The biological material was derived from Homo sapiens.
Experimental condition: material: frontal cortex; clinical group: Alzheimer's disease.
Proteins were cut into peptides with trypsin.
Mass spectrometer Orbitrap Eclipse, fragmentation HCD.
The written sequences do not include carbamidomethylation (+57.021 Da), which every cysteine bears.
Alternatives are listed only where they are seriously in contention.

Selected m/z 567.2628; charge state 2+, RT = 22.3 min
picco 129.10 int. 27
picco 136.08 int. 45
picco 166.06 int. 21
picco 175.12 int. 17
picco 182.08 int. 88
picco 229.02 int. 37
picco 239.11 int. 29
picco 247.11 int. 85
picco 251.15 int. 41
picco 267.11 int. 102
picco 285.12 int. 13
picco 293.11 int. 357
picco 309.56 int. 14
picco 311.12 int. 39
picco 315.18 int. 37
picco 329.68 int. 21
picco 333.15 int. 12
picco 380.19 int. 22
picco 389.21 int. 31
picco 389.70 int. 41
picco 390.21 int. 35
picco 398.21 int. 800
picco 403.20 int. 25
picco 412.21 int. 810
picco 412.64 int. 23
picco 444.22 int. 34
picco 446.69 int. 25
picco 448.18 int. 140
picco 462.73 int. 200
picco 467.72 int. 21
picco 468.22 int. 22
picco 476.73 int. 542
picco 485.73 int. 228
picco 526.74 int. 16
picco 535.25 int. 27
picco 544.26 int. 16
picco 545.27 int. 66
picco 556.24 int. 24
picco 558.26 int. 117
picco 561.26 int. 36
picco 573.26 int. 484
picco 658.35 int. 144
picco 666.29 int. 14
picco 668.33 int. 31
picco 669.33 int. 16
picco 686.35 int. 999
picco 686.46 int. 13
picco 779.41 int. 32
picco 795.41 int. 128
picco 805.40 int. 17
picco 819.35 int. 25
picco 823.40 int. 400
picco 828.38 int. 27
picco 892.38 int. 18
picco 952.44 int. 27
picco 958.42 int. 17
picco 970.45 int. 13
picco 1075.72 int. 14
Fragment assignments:
| m/z | ion |
|---|---|
| 182.08 | y1 |
| 311.12 | y2 |
| 448.18 | y3 |
| 561.26 | y4 |
| 819.35 | y6 |
| 315.18 | b3 |
| 444.22 | b4 |
| 573.26 | b5 |
| 686.35 | b6 |
| 823.40 | b7 |
| 412.21 | b7++ |
| 952.44 | b8 |
| 476.73 | b8++ |
| 293.11 | y2-H2O |
| 958.42 | y7-NH3 |
| 556.24 | b5-NH3 |
| 668.33 | b6-H2O |
| 805.40 | b7-H2O |
| 403.20 | b7-H2O++ |
| 467.72 | b8-H2O++ |
| 545.27 | a5 |
| 658.35 | a6 |
| 795.41 | a7 |
| 558.26 | precursor-H2O++ |
| 239.11 | internal HE-CO |
| 251.15 | internal IH |
| 267.11 | internal HE |
| 380.19 | internal EIH |
| 136.08 | imm(Y) |
| 468.22 | b8-H2O++ iso1 |
Ranking:
1) ASREEIHEY (99%)
Modified residues: none
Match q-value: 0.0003
Protein match: Alpha-internexin (INA, Q16352)
Location: 307-315
Protein's organism: Homo sapiens
Specificity: one end was not made by the enzyme
Order taken from the database: A1-R3